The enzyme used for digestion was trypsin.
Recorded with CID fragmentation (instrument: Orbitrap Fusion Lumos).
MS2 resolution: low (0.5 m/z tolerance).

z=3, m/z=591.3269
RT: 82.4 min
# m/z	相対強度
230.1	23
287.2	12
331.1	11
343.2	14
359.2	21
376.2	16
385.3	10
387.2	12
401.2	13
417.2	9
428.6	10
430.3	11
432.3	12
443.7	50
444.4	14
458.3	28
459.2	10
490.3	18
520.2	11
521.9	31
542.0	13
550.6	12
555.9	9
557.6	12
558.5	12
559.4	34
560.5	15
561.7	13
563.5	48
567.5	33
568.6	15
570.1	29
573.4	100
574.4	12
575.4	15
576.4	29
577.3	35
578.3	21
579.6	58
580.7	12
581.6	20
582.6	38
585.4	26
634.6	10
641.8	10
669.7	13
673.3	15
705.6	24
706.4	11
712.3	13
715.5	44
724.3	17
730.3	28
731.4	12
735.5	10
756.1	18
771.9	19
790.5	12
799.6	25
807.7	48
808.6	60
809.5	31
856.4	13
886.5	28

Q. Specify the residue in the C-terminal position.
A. Arginine (R).

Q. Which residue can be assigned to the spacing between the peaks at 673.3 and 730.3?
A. Peak-to-peak difference 57.0; matches glycine (G), residue mass 57.0.

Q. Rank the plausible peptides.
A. [+229.1629]-IFSPPDRGPAAATSR
Assignment confidence: confident, 99%

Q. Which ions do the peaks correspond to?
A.
  343.2 b1
  443.7 y9++
  490.3 b2
  521.9 b7++
  550.6 b8++
  576.4 y6
  577.3 b3
  585.4 precursor-H2O+++
  634.6 b10++
  641.8 y13++
  673.3 y7
  705.6 b12++
  715.5 y14++
  730.3 y8
  731.4 y8 M+1
  756.1 b13++
  799.6 b14++
  886.5 y9 or b6